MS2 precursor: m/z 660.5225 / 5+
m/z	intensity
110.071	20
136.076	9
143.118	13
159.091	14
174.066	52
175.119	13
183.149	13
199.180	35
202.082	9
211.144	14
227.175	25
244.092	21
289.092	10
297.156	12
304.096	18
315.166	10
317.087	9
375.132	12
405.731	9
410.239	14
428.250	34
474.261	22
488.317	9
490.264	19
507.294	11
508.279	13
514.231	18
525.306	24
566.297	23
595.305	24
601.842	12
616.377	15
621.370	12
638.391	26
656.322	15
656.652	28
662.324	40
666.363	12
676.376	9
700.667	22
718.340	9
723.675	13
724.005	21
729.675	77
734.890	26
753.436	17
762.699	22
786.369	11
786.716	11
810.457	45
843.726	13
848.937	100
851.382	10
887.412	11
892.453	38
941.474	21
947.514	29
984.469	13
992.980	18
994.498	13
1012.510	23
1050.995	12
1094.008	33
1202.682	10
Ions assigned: 175.119 y1 +R | 488.317 y4 +LSL | 616.377 y5 +Q | 753.436 y6 +H | 810.457 y7 +G | 405.731 y7^2 | 947.514 y8 +H | 474.261 y8^2 | 1202.682 y11 +AAI | 601.842 y11^2 | 666.363 y12^2 +E | 734.890 y13^2 +H | 490.264 y13^3 | 848.937 y15^2 +PM | 566.297 y15^3 | 892.453 y16^2 +S | 595.305 y16^3 | 227.175 b2 +LL | 428.250 b4 +SN | 525.306 b5 +P | 638.391 b6 +L | 410.239 b4-H2O | 507.294 b5-H2O | 508.279 b5-NH3 | 199.180 a2 | 183.149 int PL-CO | 202.082 int SN | 211.144 int PL | 244.092 int GDA | 297.156 int LSN-H2O | 315.166 int LSN | 110.071 Imm-H | 159.091 Imm-W
Candidate sequences:
#1 LLSNPLM(ox)GDAVSDWSPMHEAAIHGHQLSLR (confidence 65%)
#2 LLSNPLMGDAVSDW(ox)SPMHEAAIHGHQLSLR (confidence 20%)
#3 another sequence or form (confidence 15%)
Source protein: Ankyrin repeat and SOCS box protein 9 (ASB9, Q96DX5)
Protein's organism: Homo sapiens
Measured neutral mass: 3297.576 Da

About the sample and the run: Origin (species): Homo sapiens. The protease used was trypsin. Fragmentation by HCD.